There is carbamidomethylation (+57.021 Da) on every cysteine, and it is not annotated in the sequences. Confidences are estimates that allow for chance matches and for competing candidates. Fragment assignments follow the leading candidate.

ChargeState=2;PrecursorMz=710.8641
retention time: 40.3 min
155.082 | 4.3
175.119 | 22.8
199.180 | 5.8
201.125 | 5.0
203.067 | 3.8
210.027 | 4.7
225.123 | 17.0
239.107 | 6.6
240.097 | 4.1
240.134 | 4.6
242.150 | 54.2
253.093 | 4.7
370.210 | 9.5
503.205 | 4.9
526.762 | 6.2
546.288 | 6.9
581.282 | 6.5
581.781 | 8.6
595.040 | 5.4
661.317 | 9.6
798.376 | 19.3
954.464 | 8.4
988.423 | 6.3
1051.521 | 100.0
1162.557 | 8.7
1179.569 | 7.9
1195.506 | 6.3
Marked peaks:
  175.119 y1
  546.288 y4
  661.317 y5
  798.376 y6
  954.464 y8
  1051.521 y9
  1179.569 y10
  242.150 b2
  370.210 b3
  1162.557 y10-NH3
  581.282 y10-H2O++
  581.781 y10-NH3++
  225.123 b2-NH3
  155.082 int. PG
  253.093 int. HD
Proposed sequence: LQQPGVHDELER, probability 99%
Chemical formula: C60H97N19O21
Precursor error: +2.1 ppm
Explained intensity: 82%
Cleavages seen: 7 of 11
Source protein: glutamate-1-semialdehyde 2,1-aminomutase (THAPS_258111, B5YMQ0)
Protein positions: 355-366
Measured neutral mass: 1419.714 Da

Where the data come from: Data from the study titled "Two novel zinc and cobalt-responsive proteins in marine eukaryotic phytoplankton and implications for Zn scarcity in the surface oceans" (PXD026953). Sample conditions: organism: Thalassiosira pseudonana; strain: CCMP1335; material: whole cells; treatment: cobalt added (no zinc); time: log phase; medium: EDTA-buffered trace metal seawater medium. Proteolysis was carried out with trypsin. Mass spectrometer: Q Exactive.